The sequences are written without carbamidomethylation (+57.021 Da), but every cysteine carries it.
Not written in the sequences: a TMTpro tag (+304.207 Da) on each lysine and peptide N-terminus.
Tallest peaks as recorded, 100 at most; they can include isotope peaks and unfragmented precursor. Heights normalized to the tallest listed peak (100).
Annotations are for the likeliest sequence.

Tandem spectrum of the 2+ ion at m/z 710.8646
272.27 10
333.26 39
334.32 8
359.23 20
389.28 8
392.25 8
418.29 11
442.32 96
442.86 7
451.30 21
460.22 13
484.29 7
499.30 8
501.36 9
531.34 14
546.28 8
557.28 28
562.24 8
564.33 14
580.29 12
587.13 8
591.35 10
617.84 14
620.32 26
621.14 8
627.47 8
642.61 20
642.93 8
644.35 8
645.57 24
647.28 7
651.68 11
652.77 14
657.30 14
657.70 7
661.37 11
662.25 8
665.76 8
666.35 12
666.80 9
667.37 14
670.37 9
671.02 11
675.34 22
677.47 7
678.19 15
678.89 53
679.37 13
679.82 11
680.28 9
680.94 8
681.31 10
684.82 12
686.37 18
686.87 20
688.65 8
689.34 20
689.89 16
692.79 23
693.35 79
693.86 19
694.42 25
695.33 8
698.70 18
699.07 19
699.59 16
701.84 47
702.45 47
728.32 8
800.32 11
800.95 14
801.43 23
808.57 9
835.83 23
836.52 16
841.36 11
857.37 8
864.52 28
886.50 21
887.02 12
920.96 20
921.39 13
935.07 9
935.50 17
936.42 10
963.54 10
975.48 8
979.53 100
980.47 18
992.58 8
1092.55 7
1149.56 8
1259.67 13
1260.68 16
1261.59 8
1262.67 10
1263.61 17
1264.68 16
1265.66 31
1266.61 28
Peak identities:
- 979.53: b6
- 442.32: y4
- 701.84: precursor-18(2+)
- 557.28: y5
- 864.52: b5
- 620.32: b3
- 801.43: y7
- 980.47: b6 iso1
- 272.27: y2
- 392.25: b1
- 1149.56: b8
- 621.14: b3 iso1
- 1092.55: b7
Hits:
1. SLDEDDLGPR: 98%
Modified residues: only the fixed ones | Elemental formula: C53[13C]7H98N14[15N]2O23 | Theoretical neutral mass: 1419.7166 Da | Mass error: -1.4 ppm | Explained intensity: 24% | Backbone bonds with an ion: 6 of 9 | Source protein: WASP homolog-associated protein with actin, membranes and microtubules (WHAMM, Q8TF30) | Protein positions: 263-272 | Protein's organism: Homo sapiens | Residues whose order the peaks leave open: L2-D3, E4-D5, P9-R10

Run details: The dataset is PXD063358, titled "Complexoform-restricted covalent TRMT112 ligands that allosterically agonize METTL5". The sample was obtained from Homo sapiens. Experimental condition: strain: Ramos; material: cells; extract: streptavidin enrichment of probe-labelled proteins (protein-directed ABPP); method: TMT multiplex, MS3, Orbitrap; multiplexed conditions: DMSO or competitors FWG-1A, FWG-1B, FWG-2A, FWG-2B (50 µM, 3 h) followed by alkyne probes FWG-3A, FWG-3B, FWG-4A, FWG-4B (10 µM, 1 h); fraction: 02. Digestion enzyme: trypsin. Fragmentation was carried out by CID. Fragments were measured at unit resolution, so match them within 0.5 m/z.